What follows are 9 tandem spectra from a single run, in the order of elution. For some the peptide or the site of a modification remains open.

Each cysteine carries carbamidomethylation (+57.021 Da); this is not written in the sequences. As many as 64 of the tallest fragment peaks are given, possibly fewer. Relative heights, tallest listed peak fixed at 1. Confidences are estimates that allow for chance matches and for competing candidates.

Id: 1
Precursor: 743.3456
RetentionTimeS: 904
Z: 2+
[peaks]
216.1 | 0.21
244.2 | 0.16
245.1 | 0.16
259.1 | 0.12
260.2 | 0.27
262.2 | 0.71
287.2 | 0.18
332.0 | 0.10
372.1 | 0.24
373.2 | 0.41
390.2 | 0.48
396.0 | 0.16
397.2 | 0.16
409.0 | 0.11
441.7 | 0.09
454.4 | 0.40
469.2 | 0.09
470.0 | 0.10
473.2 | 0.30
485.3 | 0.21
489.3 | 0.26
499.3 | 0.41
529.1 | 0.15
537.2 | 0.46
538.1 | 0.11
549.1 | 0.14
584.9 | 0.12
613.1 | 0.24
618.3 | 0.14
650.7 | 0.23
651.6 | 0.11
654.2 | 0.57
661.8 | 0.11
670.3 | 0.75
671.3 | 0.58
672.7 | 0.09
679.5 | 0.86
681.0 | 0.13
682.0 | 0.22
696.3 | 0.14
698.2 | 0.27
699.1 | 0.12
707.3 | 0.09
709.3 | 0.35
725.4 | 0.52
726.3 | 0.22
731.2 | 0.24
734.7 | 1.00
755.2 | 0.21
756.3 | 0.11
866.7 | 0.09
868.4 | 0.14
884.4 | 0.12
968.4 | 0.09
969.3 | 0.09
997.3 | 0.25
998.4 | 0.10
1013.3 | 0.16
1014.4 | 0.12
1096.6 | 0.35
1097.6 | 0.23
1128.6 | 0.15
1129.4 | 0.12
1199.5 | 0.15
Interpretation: KGTADEEHEVQDK (secure)
Modifications: none | Formula: C60H96N18O26 | Mass error: +1.6 ppm | Protein's organism: Bacillus subtilis
Explained peaks:
244.2 y(2)-H2O
259.1 a(3)
262.2 y(2)
287.2 b(3)
372.1 y(3)-H2O
390.2 y(3)
473.2 b(5)
489.3 y(4)
499.3 b(9)++
618.3 y(5)
670.3 b(12)++ or y(12)-H2O++
679.5 y(12)++
731.2 b(7)
734.7 precursor-H2O++
755.2 y(6)
756.3 y(6) isotope
868.4 b(8)
884.4 y(7)
997.3 b(9)
998.4 b(9) isotope
1013.3 y(8)
1014.4 y(8) isotope
1096.6 b(10)
1097.6 b(10) isotope
1128.6 y(9)
1129.4 y(9) isotope
1199.5 y(10)

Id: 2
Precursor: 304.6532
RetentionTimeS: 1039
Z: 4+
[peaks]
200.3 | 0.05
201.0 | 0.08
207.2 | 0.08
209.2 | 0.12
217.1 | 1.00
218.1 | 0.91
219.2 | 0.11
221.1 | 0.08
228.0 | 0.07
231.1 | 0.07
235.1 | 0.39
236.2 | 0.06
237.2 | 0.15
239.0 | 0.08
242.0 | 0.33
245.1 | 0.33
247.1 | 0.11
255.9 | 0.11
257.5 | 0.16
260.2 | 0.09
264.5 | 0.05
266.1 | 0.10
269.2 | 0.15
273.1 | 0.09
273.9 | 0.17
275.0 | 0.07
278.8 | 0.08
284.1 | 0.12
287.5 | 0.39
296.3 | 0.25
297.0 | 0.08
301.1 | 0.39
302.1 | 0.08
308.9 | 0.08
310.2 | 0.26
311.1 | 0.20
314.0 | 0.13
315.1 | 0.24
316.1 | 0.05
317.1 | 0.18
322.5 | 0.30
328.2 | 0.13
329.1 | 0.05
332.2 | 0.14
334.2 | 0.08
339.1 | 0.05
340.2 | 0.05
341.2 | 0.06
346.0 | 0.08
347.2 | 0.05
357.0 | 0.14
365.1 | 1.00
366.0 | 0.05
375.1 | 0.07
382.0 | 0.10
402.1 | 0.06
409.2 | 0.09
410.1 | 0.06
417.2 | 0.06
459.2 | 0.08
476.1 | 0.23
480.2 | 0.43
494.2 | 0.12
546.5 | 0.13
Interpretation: YHTGNPHVYK (secure)
Modifications: none | Formula: C56H78N16O15 | Mass error: +0.4 ppm | Protein's organism: Bacillus subtilis
Explained peaks:
287.5 b(5)++
301.1 b(2)
310.2 y(2)
322.5 y(5)++
402.1 b(3)
409.2 y(3)
459.2 b(4)

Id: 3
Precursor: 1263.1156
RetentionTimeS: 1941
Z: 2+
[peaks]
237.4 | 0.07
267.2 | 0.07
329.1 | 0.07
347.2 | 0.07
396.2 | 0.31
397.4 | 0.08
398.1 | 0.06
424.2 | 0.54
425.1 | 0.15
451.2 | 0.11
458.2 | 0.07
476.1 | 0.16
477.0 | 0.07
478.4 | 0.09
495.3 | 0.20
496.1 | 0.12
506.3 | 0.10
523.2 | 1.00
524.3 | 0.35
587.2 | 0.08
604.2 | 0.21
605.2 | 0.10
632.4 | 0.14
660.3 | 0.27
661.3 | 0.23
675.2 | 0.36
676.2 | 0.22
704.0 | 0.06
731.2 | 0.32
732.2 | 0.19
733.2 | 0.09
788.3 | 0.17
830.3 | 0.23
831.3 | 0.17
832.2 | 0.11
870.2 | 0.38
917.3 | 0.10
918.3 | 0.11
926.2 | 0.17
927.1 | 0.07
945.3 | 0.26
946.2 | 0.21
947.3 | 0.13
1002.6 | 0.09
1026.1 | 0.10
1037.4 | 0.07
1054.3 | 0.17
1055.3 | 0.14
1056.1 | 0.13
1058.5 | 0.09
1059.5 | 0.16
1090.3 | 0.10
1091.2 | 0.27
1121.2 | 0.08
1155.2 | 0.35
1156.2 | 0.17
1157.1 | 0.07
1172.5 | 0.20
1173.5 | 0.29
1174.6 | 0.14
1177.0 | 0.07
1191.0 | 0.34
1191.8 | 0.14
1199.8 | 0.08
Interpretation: TNAHVHAVDINPAMHEIAQEEAK (secure)
Modifications: none | Formula: C107H169N33O36S | Mass error: +1.5 ppm | Protein's organism: Bacillus subtilis
Explained peaks:
329.1 y(3)-H2O
347.2 y(3)
396.2 a(4)
424.2 b(4)
425.1 b(4) isotope
458.2 y(4)-H2O
476.1 y(4)
477.0 y(4) isotope
495.3 a(5)
506.3 b(5)-NH3
523.2 b(5)
524.3 b(5) isotope
604.2 y(5)
605.2 y(5) isotope
632.4 a(6)
660.3 b(6)
675.2 y(6)
731.2 b(7)
732.2 b(7) isotope
788.3 y(7)
830.3 b(8)
917.3 y(8)
945.3 b(9)
1037.4 y(9)-NH3
1054.3 y(9)
1055.3 y(9) isotope
1058.5 b(10)
1172.5 b(11)

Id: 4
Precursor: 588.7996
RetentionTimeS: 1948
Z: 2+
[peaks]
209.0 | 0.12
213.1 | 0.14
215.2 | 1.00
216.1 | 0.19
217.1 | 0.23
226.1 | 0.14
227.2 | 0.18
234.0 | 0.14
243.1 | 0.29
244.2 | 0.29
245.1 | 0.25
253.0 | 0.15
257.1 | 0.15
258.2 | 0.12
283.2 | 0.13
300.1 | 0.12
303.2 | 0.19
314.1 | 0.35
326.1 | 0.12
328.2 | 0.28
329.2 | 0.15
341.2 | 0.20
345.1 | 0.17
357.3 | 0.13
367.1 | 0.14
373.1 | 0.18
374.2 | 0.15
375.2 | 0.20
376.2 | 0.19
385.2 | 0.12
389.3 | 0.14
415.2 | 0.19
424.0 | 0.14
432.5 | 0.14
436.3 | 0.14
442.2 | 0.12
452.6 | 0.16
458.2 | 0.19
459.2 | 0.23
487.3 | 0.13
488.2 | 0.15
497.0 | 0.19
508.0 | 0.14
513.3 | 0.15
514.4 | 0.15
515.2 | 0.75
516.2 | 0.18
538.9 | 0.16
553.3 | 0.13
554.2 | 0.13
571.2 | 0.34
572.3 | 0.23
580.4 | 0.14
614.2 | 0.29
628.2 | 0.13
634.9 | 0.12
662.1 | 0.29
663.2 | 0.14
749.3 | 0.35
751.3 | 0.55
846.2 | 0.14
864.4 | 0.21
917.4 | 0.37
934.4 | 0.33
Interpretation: ELANSFPDGVK (secure)
Modifications: none | Formula: C52H81N13O18 | Mass error: +2.0 ppm | Protein's organism: Bacillus subtilis
Explained peaks:
215.2 a(2)
243.1 b(2)
303.2 y(3)
314.1 b(3)
375.2 y(7)++
515.2 y(5)
516.2 y(5) isotope
749.3 y(7)
917.4 y(9)-NH3
934.4 y(9)

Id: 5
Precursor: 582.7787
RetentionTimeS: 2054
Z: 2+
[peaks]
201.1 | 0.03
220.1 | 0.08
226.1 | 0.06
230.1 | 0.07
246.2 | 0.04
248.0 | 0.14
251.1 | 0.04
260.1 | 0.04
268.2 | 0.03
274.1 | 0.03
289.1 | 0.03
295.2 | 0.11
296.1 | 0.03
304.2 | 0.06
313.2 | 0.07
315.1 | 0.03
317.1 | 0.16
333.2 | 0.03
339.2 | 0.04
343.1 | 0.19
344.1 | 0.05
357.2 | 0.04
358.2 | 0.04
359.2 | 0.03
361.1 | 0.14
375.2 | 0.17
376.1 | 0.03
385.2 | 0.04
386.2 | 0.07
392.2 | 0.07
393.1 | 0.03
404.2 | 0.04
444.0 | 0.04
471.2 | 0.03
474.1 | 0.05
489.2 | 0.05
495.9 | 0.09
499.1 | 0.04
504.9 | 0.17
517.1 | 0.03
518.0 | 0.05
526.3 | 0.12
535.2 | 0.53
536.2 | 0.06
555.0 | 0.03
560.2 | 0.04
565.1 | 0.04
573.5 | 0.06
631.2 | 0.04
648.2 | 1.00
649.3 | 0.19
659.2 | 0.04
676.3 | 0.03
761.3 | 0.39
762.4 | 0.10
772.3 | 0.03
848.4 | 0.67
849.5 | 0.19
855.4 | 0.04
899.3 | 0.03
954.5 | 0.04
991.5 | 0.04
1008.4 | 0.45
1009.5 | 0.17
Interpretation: GVCSILCAER (secure)
Modifications: only the fixed ones | Formula: C46H81N15O16S2 | Mass error: +0.1 ppm | Protein's organism: Bacillus subtilis
Explained peaks:
289.1 a(3)
304.2 y(2)
317.1 b(3)
357.2 y(3)-H2O
375.2 y(3)
386.2 b(4)-H2O
404.2 b(4)
489.2 a(5)
495.9 y(8)-H2O++
499.1 b(5)-H2O
504.9 y(8)++
535.2 y(4)
536.2 y(4) isotope
648.2 y(5)
649.3 y(5) isotope
761.3 y(6)
762.4 y(6) isotope
772.3 b(7)-H2O
848.4 y(7)
849.5 y(7) isotope
1008.4 y(8)
1009.5 y(8) isotope

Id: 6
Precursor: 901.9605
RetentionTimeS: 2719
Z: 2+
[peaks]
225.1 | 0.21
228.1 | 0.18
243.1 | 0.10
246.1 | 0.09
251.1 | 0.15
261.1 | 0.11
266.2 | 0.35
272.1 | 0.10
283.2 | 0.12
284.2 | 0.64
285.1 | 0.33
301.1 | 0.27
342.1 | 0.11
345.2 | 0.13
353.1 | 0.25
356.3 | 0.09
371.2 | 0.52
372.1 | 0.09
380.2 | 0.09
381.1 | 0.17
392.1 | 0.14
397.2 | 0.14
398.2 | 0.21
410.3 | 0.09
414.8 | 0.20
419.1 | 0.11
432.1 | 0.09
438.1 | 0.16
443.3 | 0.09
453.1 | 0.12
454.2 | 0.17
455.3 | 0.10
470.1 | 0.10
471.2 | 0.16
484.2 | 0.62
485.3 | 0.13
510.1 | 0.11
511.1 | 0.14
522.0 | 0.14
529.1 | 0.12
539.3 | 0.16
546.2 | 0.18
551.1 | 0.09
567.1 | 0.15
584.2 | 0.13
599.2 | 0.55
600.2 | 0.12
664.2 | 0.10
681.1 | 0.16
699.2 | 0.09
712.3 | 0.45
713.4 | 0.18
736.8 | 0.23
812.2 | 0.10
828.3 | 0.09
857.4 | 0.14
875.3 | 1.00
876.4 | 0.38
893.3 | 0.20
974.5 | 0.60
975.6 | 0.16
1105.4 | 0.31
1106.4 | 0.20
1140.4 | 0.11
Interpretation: LGINGENMVYLDLSHK (secure)
Modifications: none | Formula: C79H127N21O25S | Mass error: +1.8 ppm | Protein's organism: Bacillus subtilis
Explained peaks:
266.2 b(3)-H2O or y(2)-H2O
284.2 b(3) or y(2)
353.1 y(3)-H2O
371.2 y(3)
372.1 y(3) isotope
380.2 b(4)-H2O
381.1 b(4)-NH3
398.2 b(4)
438.1 b(5)-NH3
484.2 y(4)
485.3 y(4) isotope
584.2 b(6)
599.2 y(5)
600.2 y(5) isotope
712.3 y(6)
713.4 y(6) isotope
812.2 b(8)-NH3
857.4 y(7)-H2O
875.3 y(7)
876.4 y(7) isotope
974.5 y(8)
975.6 y(8) isotope
1105.4 y(9)
1106.4 y(9) isotope

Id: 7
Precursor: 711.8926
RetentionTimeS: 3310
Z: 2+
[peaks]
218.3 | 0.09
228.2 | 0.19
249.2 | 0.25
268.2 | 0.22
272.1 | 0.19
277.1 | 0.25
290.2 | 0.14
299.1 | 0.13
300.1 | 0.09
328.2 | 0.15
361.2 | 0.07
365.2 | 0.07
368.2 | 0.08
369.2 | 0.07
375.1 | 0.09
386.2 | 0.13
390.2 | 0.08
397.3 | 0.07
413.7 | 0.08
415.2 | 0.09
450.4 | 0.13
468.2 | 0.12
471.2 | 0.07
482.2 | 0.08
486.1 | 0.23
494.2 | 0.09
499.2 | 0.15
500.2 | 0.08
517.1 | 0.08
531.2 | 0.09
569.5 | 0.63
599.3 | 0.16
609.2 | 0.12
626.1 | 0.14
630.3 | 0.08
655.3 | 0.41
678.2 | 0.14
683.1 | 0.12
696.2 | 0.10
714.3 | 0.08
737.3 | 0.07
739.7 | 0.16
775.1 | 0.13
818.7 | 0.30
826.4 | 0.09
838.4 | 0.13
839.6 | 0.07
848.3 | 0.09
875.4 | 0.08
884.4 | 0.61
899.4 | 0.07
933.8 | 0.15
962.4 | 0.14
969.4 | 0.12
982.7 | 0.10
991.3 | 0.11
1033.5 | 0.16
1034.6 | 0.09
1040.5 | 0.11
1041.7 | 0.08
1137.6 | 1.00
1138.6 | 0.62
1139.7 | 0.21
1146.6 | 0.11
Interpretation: LYLANGLFGIADR (secure)
Modifications: none | Formula: C66H103N17O18 | Mass error: +2.8 ppm | Protein's organism: Bacillus subtilis
Explained peaks:
249.2 a(2)
277.1 b(2)
290.2 y(2)
361.2 y(3)
390.2 b(3)
482.2 y(9)++
517.1 y(10)++
531.2 y(5)
655.3 y(12)++
678.2 y(6)
848.3 y(8)
875.4 b(8)-NH3
962.4 y(9)
1033.5 y(10)
1034.6 y(10) isotope
1146.6 y(11)

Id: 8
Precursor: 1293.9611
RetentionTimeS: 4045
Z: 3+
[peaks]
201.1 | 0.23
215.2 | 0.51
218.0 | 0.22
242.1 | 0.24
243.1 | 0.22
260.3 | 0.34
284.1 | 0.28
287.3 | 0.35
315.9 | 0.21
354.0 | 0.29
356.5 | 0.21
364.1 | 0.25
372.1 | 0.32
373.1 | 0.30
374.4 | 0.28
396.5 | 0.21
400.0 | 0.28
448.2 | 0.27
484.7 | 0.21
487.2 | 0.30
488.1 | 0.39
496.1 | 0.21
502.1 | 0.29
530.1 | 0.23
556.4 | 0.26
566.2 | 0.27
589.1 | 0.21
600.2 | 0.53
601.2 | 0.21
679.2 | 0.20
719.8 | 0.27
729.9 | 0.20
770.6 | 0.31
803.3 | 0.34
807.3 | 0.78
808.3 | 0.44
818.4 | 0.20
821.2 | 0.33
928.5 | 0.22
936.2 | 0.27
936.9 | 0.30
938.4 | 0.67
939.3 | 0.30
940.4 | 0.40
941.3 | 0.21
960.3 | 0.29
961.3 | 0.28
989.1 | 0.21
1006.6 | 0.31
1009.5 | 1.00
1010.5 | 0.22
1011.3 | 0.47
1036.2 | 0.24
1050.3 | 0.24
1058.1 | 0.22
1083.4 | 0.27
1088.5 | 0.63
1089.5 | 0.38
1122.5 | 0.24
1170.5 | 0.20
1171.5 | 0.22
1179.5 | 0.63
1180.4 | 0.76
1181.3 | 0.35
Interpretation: EIEASKYDLSYISLDGNIGCMVNGAGLAMSTMDIIK (probable)
Modifications: only the fixed ones | Formula: C166H271N41O57S4 | Mass error: +4.2 ppm | Protein's organism: Bacillus subtilis
Explained peaks:
215.2 a(2)
242.1 y(2)-H2O
260.3 y(2)
354.0 b(3)-H2O
372.1 b(3)
488.1 y(4)
530.1 b(5)
803.3 b(7)-H2O
807.3 y(7)
808.3 y(7) isotope
821.2 b(7)
936.2 b(8)
938.4 y(8)
939.3 y(8) isotope
1006.6 b(18)++
1009.5 y(9)
1010.5 y(9) isotope
1122.5 y(10)
1170.5 y(33)+++
1171.5 b(21)-H2O++
1179.5 y(11)
1180.4 b(21)++

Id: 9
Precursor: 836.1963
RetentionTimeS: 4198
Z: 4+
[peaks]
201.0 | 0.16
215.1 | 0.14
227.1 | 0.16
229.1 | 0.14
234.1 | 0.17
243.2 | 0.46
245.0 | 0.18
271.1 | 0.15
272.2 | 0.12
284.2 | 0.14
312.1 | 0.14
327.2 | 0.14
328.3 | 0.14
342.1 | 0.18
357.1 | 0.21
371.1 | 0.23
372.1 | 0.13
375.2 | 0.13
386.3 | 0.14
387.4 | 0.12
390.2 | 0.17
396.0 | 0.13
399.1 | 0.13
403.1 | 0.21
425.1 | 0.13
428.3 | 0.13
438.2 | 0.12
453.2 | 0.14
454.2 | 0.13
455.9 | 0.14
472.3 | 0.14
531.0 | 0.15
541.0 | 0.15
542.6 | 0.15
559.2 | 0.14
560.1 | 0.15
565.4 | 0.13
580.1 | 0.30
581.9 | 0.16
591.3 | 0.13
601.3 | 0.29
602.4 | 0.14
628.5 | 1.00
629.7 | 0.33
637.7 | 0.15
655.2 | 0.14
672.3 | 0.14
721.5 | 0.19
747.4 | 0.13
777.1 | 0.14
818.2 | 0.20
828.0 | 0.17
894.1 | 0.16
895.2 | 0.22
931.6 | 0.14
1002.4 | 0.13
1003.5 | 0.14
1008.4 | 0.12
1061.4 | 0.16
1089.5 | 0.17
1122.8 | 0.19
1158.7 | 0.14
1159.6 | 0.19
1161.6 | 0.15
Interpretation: IEFPGTDSTVTAALGDVVLLSPPPSGVLSLCTK (uncertain)
Explained peaks:
215.1 a(2)
243.2 b(2)
390.2 b(3)
580.1 y(11)++
591.3 y(5)-NH3
628.5 y(12)++
721.5 y(6)
1061.4 y(10)
1158.7 y(11)

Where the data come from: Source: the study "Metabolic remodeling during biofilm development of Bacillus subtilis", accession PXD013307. Material from Bacillus subtilis subsp. subtilis NCIB 3610 = ATCC 6051 = DSM 10 was analysed. Conditions of this sample: strain: NCIB 3610; material: pellicle biofilm cells; time: 28 h. Digestion protease: trypsin. These are HCD spectra. Fragment m/z values are accurate only to about 0.5.